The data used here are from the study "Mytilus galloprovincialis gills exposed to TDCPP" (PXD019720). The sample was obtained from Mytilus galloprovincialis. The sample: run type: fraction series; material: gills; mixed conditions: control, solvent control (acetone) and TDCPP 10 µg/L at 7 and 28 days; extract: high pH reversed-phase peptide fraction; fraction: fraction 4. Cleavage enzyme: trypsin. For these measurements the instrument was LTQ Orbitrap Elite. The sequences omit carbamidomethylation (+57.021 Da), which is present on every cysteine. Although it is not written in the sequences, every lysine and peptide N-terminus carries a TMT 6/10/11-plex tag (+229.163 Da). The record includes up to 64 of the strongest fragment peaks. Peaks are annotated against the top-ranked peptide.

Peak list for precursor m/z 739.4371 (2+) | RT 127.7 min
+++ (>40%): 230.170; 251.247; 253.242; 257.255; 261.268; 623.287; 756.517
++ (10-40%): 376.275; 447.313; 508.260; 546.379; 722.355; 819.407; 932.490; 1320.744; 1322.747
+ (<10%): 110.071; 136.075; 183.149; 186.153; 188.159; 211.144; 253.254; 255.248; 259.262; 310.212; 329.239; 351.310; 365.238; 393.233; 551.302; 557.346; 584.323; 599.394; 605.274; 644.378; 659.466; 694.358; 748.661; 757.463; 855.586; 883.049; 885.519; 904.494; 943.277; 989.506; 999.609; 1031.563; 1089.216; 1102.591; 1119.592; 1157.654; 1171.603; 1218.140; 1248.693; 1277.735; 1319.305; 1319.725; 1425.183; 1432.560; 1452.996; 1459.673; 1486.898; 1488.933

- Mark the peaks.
  623.287 b3, 230.170 cleaved tag, 756.517 y5, 722.355 b4, 376.275 y1, 932.490 b6, 447.313 y2, 508.260 b2, 546.379 y3, 819.407 b5, 855.586 y6, 1031.563 b7, 694.358 a4, 659.466 y4, 393.233 b1, 365.238 a1, 904.494 a6, 310.212 internal VPL, 1102.591 b8, 605.274 b3-H2O, 136.075 imm(Y)

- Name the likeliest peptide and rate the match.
  YDDVPLVAK
Confidence: 99%

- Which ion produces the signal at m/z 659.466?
  The identity of the m/z 659.466 peak is y4: the last 4 residues (LVAK), charge 1+.

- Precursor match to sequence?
  That is an error of +0.2 ppm, since the calculated m/z is 739.4370.

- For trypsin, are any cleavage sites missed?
  No site was missed.